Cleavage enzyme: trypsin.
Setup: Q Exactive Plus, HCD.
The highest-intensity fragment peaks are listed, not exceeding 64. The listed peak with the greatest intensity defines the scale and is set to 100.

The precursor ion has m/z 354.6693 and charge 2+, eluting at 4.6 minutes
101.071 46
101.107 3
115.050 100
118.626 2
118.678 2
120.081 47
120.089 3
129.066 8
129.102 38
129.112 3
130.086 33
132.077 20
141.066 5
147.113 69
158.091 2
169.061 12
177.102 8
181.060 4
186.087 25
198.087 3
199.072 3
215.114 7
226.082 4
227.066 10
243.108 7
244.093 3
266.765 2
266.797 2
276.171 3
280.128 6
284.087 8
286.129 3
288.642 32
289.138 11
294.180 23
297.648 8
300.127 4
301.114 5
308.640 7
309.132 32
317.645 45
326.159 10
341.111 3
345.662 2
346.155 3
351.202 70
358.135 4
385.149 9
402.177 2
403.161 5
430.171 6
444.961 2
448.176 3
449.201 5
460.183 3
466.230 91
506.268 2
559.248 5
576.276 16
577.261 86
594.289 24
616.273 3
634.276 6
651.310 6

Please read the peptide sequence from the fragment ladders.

The 2+ precursor ion, m/z 354.6693, has neutral mass 707.324 Da.

y series, read from the C-terminus, starting from water plus a proton (19.018):
y1 147.113: +128.095 = K
y2 294.180: +147.067 = F
y3 351.202: +57.022 = G
y4 466.230: +115.028 = D
y5 594.289: +128.059 = Q
y6 651.310: +57.021 = G
MH+ minus the last y ion: 57.02 = G

b ions read from the N-terminal end; the starting point is a proton (1.007):
b(n) 115.050: +114.043 = tentatively N, or G + G
b(n) 243.108: +128.058 = Q
b(n) 358.135: +115.027 = D
Last b ion to MH+ minus water: 332.19 = an open gap

For the matched peptide, GGQDGFK, the calculated mass is 707.324 Da.

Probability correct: 99%
Explained peaks: 101.071 is Q immonium; 101.107 is K immonium; 115.050 is b2; 120.081 is F immonium; 129.102 is y1-18; 130.086 is y1-17; 147.113 is y1; 158.091 is internal GQ-28; 186.087 is internal GQ; 215.114 is a3; 226.082 is b3-17; 243.108 is b3; 244.093 is internal QD; 276.171 is y2-18; 288.642 is y5-18^2+; 289.138 is y5-17^2+; 294.180 is y2; 297.648 is y5^2+; 301.114 is internal GQD; 317.645 is y6-17^2+; 326.159 is y6^2+; 341.111 is b4-17; 345.662 is precursor-18^2+; 346.155 is precursor-17^2+; 351.202 is y3; 358.135 is b4; 449.201 is y4-17; 466.230 is y4; 576.276 is y5-18; 577.261 is y5-17; 594.289 is y5; 651.310 is y6